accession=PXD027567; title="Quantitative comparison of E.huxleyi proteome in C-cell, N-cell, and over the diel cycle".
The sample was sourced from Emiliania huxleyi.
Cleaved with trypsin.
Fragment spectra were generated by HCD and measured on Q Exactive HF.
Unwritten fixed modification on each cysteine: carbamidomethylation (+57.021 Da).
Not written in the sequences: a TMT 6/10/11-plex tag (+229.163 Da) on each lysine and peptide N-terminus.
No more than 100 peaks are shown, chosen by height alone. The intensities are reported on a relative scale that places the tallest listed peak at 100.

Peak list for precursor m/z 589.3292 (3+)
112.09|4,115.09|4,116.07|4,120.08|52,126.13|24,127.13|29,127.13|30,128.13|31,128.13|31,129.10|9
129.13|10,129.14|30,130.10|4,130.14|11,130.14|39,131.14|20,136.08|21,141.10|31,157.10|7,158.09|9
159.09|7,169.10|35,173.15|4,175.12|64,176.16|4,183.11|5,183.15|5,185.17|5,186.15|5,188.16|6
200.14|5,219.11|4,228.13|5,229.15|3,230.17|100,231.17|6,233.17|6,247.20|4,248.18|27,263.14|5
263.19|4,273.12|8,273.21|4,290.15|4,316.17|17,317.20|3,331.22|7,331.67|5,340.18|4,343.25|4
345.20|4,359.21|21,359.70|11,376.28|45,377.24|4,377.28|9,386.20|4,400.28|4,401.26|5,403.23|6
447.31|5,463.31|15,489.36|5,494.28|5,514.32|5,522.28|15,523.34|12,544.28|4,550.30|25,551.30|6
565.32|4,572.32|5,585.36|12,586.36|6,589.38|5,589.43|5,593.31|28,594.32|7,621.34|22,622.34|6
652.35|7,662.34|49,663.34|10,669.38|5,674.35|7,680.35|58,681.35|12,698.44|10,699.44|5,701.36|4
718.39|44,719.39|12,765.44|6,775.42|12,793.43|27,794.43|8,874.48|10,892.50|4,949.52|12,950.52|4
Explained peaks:
y1 +R	175.12
y2 +D	290.15
y3 +L	403.23
y4 +F	550.30
y5 +A	621.34
y6 +P	718.39
y6^2	359.70
y8 +GV	874.48
b1 +E	359.21
b2 +Y	522.28
b3 +A	593.31
b4 +S	680.35
b5 +I	793.43
b6 +V	892.50
b7 +G	949.52
y1-17	158.09
y2-17	273.12
y3-17	386.20
y6-17	701.36
b4-18	662.34
b5-18	775.42
a1	331.22
a2	494.28
a3	565.32
a4	652.35
a5	765.44
int. VG-28	129.10
int. PA-28	141.10
int. VG	157.10
int. PA	169.10
int. AF	219.11
int. PAF	316.17
int. PAFLD	544.28
imm R-17	112.09
imm F	120.08
imm Y	136.08
whole tag	230.17
tag reporter	126.13
tag reporter	127.13
tag reporter	127.13
tag reporter	128.13
tag reporter	128.13
tag reporter	129.13
tag reporter	129.14
tag reporter	130.14
tag reporter	130.14
tag reporter	131.14
whole tag isotope	231.17
y4 isotope	551.30
b3 isotope	594.32
y5 isotope	622.34
b4-18 isotope	663.34
b4 isotope	681.35
y6 isotope	719.39
b5 isotope	794.43
b7 isotope	950.52
Suggested sequence: EYASIVGVPAFLDR (firm)
Elemental formula: C79[13C]4H129N18[15N]O23
Matched intensity: 78%
Residues whose order the peaks leave open: none